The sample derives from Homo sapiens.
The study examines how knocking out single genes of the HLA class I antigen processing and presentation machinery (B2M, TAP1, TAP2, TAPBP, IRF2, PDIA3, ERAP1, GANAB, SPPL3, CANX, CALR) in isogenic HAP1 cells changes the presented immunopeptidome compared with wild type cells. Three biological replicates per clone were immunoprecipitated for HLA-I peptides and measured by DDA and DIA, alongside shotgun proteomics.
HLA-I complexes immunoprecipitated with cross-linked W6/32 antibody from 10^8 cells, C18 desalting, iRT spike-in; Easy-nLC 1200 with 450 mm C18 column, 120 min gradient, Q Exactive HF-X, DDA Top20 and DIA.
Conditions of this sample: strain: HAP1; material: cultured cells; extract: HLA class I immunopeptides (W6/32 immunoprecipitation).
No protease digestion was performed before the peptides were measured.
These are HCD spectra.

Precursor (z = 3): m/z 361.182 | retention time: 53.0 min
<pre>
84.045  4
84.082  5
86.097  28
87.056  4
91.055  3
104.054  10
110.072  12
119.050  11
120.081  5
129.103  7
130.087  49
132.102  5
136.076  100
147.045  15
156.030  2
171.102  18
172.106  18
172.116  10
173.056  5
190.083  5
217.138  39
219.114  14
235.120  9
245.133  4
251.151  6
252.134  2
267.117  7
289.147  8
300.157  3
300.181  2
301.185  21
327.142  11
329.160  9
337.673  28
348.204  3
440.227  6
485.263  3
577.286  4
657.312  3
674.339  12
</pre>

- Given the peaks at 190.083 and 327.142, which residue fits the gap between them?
  A residue mass of 137.059, that of histidine (H), matches the observed gap of 137.059.

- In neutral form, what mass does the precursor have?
  The expression (m/z − 1.00728) × 3 evaluates to 1080.524 Da.

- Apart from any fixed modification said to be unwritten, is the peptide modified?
  Modifications to report: none.

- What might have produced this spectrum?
  YMLPHLHNG
P(correct): 0.99
Alternatives: none in contention

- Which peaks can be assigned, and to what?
    86.097 immonium L/I
  87.056 immonium N
  104.054 immonium M
  110.072 immonium H
  136.076 immonium Y
  173.056 y2-NH3
  190.083 y2
  217.138 int. ML-CO
  235.120 int. PH
  245.133 int. ML
  251.151 int. HL
  267.117 a2
  289.147 y5^2+
  327.142 y3
  329.160 y6-NH3^2+
  337.673 y6^2+
  348.204 int. LPH
  440.227 y4
  485.263 int. PHLH
  577.286 y5
  657.312 y6-NH3
  674.339 y6

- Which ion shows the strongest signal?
  The ion observed at m/z 136.076 is immonium Y. It represents the immonium ion of tyrosine.